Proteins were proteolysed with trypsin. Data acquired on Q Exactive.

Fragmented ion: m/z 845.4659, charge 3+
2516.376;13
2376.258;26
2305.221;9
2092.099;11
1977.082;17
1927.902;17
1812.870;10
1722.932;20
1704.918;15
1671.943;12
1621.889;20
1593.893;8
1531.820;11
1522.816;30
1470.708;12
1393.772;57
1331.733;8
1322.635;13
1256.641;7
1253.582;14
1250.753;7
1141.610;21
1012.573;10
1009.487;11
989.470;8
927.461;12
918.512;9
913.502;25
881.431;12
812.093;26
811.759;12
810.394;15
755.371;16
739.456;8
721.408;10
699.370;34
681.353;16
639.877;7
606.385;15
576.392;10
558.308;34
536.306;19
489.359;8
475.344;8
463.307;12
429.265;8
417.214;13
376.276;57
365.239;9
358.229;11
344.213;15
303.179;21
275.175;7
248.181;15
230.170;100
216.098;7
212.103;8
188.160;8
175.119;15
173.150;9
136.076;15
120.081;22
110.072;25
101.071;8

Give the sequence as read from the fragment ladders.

The neutral mass calculated from the precursor m/z 845.4659 and charge 3+ is 2533.376 Da.

y series, C-terminal end first, starting from the mass of water plus a proton (19.018):
y1 376.276: +357.258 = K(+229.16)
y2 536.306: +160.030 = C(+57.02)
y3 699.370: +163.064 = Y
y5 913.502: +214.132 = tentatively L/I + T, order unknown
y6 1012.573: +99.071 = V
y7 1141.610: +129.037 = E
y8 1256.641: +115.031 = D
y(n) 1977.082: +720.441 = residues left unassigned
y(n) 2092.099: +115.017 = D
Mass difference, last y ion to MH+: 442.28 = tentatively G + R, or N + V, after taking off the terminal +229.16, order unknown

Take a proton (1.007) as the start and read the b series from the N-terminus:
b1 344.213: +343.206 = N with the terminal +229.16
b3 558.308: +214.095 = tentatively D + V, order unknown
b(n) 1393.772: +835.464 = residues left unassigned
b(n) 1522.816: +129.044 = E
b(n) 1621.889: +99.073 = V
b(n) 1722.932: +101.043 = T

Between the cleavages of b 344.213 and y 2092.099, by the precursor mass: 99.08 = V
Between the cleavages of b 1722.932 and y 699.370, by the precursor mass: 113.09 = L/I

Combined: (tmt)-NVD<gap 720.441>DEVTLYC(cam)K(tmt). These steps give only the mass of each gap. L stands for leucine or isoleucine, which have the same mass.

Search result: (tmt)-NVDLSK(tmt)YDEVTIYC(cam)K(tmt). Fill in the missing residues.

720.441: LSK(tmt)Y, 720.437 by calculation
Its calculated mass is 2533.371 Da, and the precursor gives 2533.376.

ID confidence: 99%
Fragment assignments: immonium Y = 136.076 | intact tag = 230.170 | b(1) = 344.213 | y(1) = 376.276 | y(2) = 536.306 | b(3) = 558.308 | b(7)++ = 639.877 | y(3) = 699.370 | y(5) = 913.502 | b(12)++ = 918.512 | y(6) = 1012.573 | y(7) = 1141.610 | y(8) = 1256.641 | b(8) = 1393.772 | b(9) = 1522.816 | a(10) = 1593.893 | b(10) = 1621.889 | b(11)-H2O = 1704.918 | b(11) = 1722.932 | y(12) = 1977.082 | y(13) = 2092.099